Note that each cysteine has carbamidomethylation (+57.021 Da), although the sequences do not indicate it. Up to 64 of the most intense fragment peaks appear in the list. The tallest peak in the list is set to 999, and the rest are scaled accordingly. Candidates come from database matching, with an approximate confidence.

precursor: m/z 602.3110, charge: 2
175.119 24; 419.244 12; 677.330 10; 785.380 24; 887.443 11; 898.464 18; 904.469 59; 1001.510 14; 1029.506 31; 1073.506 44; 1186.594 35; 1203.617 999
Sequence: IGEAREELMR
Est. probability: 0.99
Lower-ranked matches: n/a
Molecular formula: C49H86N16O17S
Monoisotopic mass: 1202.6078 Da
Mass error: -0.3 ppm
Share of listed intensity explained: 97%
Bond coverage: 5 of 9
Source protein: ADP-ribosylation factor (LOC118269187, A0A2H1VH34)
Protein positions: 100-109
Stretches of unproven order: I1-E3, A4-R5
Peak identities: 175.119 -> y_1, 419.244 -> y_3, 677.330 -> y_5, 904.469 -> y_7, 785.380 -> b_7, 898.464 -> b_8, 1029.506 -> b_9, 887.443 -> y_7-NH3, 1073.506 -> y_9-NH3, 1001.510 -> a_9, 1203.617 -> precursor

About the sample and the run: The study's record names Spodoptera frugiperda and Trichoplusia ni. Experimental condition: strain: High Five; material: cells; extract: tryptic peptides, high pH reversed-phase prefractionated; method: MaxQuant Andromeda peak list, HCD FTMS. Peptides were produced with trypsin as the protease. Fragments with a clear isotope pattern were recalculated as singly charged ions.